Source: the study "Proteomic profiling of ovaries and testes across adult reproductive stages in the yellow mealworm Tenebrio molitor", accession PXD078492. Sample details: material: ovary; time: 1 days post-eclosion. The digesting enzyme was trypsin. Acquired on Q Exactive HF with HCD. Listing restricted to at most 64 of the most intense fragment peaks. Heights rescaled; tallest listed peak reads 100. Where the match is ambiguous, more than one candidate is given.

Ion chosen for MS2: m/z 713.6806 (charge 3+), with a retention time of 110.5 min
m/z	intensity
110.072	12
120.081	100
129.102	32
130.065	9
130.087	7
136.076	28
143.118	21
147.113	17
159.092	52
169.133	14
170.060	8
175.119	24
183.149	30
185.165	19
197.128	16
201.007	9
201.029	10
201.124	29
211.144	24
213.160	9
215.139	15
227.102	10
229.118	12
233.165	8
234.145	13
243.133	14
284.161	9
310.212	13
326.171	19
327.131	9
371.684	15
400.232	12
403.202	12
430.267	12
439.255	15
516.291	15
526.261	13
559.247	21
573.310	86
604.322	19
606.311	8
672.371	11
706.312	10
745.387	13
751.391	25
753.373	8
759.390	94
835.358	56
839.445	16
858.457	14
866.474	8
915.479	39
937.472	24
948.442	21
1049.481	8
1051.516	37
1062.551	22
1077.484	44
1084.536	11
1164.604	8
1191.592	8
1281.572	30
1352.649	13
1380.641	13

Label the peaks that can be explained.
[(120.081, "immonium F"), (759.390, "y6"), (573.310, "y5"), (835.358, "b7"), (159.092, "immonium W"), (1077.484, "b9"), (915.479, "y8"), (1281.572, "b11"), (175.119, "y1"), (1062.551, "y9"), (948.442, "b8"), (559.247, "b5"), (215.139, "int EL-CO"), (371.684, "y6-NH3++"), (516.291, "y4"), (858.457, "y7"), (243.133, "int EL"), (1352.649, "a12"), (1380.641, "b12"), (403.202, "y3"), (706.312, "b6"), (1191.592, "y10")]

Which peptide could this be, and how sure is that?
1) REGTDFELEFGVWGLNNR	0.99